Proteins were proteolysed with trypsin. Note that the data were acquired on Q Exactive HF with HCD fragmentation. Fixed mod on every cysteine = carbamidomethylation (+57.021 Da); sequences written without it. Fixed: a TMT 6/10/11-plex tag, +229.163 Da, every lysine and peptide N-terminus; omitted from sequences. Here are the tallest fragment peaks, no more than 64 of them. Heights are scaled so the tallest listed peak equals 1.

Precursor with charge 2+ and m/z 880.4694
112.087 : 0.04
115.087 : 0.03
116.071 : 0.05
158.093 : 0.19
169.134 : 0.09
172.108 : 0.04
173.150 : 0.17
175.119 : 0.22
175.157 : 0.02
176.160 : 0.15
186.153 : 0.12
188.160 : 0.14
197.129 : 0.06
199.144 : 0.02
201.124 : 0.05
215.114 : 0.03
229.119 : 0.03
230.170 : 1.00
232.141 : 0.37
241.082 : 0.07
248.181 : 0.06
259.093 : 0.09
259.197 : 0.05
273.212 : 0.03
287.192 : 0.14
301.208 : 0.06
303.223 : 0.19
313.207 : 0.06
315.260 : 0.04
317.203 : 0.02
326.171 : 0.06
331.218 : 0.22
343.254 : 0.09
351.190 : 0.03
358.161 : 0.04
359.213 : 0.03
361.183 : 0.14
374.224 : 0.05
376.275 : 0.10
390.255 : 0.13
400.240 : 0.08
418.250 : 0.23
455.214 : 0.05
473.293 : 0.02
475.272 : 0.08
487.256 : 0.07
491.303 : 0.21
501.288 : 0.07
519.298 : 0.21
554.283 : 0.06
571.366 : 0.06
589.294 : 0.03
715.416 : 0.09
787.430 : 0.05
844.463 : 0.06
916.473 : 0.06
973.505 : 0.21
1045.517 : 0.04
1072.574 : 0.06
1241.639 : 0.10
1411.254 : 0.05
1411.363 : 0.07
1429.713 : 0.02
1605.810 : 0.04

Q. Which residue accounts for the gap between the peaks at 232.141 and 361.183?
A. It works out to 129.042, which fits glutamate (E) (residue mass 129.043).

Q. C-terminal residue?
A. Arginine, i.e. R.

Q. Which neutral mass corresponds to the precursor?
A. 1758.924 Da, calculated as (m/z − 1.00728) × 2.

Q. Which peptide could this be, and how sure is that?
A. TSTPVEEVVVEEGR (prob. 99%)

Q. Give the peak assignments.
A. 175.119 is y1, 232.141 is y2, 361.183 is y3, 589.294 is y5, 787.430 is y7, 916.473 is y8, 1045.517 is y9, 1241.639 is y11, 1429.713 is y13, 331.218 is b1, 418.250 is b2, 519.298 is b3, 715.416 is b5, 844.463 is b6, 973.505 is b7, 1072.574 is b8, 158.093 is y1-NH3, 215.114 is y2-NH3, 400.240 is b2-H2O, 501.288 is b3-H2O, 303.223 is a1, 390.255 is a2, 491.303 is a3, 169.134 is int(PV-CO), 197.129 is int(PV), 199.144 is int(VV), 201.124 is int(VE-CO), 229.119 is int(VE), 241.082 is int(EE-H2O), 259.093 is int(EE), 326.171 is int(PVE), 358.161 is int(VEE), 455.214 is int(PVEE), 554.283 is int(PVEEV), 112.087 is R-NH3 immonium, 230.170 is tag ion